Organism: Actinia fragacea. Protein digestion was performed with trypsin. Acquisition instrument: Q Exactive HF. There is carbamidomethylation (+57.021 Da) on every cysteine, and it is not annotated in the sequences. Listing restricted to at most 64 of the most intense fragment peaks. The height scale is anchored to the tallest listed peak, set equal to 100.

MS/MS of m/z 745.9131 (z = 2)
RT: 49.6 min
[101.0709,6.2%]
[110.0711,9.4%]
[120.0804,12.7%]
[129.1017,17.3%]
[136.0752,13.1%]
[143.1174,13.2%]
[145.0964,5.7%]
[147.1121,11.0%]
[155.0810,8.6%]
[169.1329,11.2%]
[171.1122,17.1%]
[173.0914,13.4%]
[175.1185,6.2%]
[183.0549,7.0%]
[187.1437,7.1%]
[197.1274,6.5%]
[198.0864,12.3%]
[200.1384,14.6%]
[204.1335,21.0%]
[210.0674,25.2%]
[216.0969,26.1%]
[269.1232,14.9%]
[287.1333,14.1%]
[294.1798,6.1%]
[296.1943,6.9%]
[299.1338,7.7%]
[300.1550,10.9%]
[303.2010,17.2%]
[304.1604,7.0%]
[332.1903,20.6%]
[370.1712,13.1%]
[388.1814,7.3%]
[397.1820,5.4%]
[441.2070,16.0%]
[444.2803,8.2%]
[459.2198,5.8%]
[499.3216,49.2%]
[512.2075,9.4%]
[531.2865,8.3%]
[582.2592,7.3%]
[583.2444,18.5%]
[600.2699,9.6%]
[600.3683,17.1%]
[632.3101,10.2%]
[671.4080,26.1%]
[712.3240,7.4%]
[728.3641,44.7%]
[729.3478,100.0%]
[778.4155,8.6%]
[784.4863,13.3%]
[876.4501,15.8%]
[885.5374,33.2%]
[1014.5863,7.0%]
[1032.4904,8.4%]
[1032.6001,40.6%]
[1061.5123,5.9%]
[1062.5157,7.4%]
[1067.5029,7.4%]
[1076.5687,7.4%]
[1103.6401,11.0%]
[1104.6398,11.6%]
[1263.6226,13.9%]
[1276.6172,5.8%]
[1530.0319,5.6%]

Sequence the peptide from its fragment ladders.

Neutral mass 1489.812 Da (precursor m/z 745.9131, 2+).

From a start of water plus a proton (19.018), the y ions read from the C-terminal end:
y1 147.1121: +128.0943 = K
y2 204.1335: +57.0214 = G
y3 303.2010: +99.0675 = V
y5 499.3216: +196.1206 = a gap that may be P + V (this step gives no order)
y6 600.3683: +101.0467 = T
y7 671.4080: +71.0397 = A
y8 784.4863: +113.0783 = L/I
y9 885.5374: +101.0511 = T
y10 1032.6001: +147.0627 = F
y11 1103.6401: +71.0400 = A
Step from the last y ion to MH+: 387.18 = residues not identified by this step

The b-ion series, read from the N-terminus, with a start of 1.007 (one proton):
b2 173.0914: +172.0841 = a gap that may be A + T (this step gives no order)
b3 287.1333: +114.0419 = N
b4 388.1814: +101.0481 = T
b5 459.2198: +71.0384 = A

What the steps support is {172.0841}NTAFTLAT{196.1206}VGK; they leave the rest open. Mass does not tell L from I, so L stands for either.

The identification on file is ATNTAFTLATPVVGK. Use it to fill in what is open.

Gap 172.0841 -> AT (172.085)
Gap 196.1206 -> PV (196.121)
Whole peptide: calculated 1489.814 Da, measured 1489.812.

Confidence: firm
Assigned peaks: 147.1121 y1 +K; 204.1335 y2 +G; 303.2010 y3 +V; 499.3216 y5 +PV; 600.3683 y6 +T; 671.4080 y7 +A; 784.4863 y8 +L; 885.5374 y9 +T; 1032.6001 y10 +F; 1103.6401 y11 +A; 173.0914 b2 +AT; 287.1333 b3 +N; 388.1814 b4 +T; 459.2198 b5 +A; 129.1017 y1-H2O; 1014.5863 y10-H2O; 155.0810 b2-H2O; 269.1232 b3-H2O; 370.1712 b4-H2O; 441.2070 b5-H2O; 145.0964 a2; 296.1943 int PVV; 120.0804 immonium F; 1104.6398 y11 M+1